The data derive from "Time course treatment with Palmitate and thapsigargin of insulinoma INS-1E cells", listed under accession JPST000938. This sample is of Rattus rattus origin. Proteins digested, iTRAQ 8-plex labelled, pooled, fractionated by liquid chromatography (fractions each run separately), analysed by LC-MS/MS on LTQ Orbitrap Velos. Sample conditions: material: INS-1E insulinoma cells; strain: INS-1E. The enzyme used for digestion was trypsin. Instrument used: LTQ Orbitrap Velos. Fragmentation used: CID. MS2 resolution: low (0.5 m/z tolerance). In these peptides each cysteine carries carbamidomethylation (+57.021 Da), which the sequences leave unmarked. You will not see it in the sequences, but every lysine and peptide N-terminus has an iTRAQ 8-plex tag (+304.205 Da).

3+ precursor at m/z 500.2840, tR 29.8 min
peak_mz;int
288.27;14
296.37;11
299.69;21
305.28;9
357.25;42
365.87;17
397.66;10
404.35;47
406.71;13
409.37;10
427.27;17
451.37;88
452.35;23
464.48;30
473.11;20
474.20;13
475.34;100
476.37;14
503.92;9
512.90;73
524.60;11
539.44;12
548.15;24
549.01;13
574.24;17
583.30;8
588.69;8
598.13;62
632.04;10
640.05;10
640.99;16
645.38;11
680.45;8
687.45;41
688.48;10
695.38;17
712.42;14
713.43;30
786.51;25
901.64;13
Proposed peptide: VAPDVDM[+15.9949]K (confidence 99%)
Chemical formula: C51[13C]14H111N15[15N]2O20S; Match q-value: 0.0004; Observed mass: 1497.830 Da; Residues the ladder does not order: none
Annotation:
475.34 → b2
451.37 → y1
512.90 → y6^2
404.35 → b1
357.25 → y3^2
687.45 → b4
464.48 → y5^2
713.43 → y3
786.51 → b5
452.35 → y1 M+1
299.69 → y2^2
695.38 → y3-H2O
476.37 → b2 M+1
406.71 → y4^2
901.64 → b6
539.44 → y7-H2O^2
688.48 → b4 M+1
503.92 → y6-H2O^2